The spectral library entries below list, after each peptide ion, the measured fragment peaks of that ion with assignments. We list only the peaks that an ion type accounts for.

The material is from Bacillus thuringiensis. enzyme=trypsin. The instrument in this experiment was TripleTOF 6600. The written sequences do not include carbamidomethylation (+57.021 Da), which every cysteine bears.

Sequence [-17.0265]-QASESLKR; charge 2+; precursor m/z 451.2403
175.120;4 y1
183.078;2 b2
270.107;1 b3
303.215;5 y2
416.297;3 y3
468.167;2 b5-H2O
486.184;2 b5
503.328;13 y4
614.362;2 y5-H2O
632.372;3 y5
719.403;6 y6
901.477;100 precursor
Certainty: 99%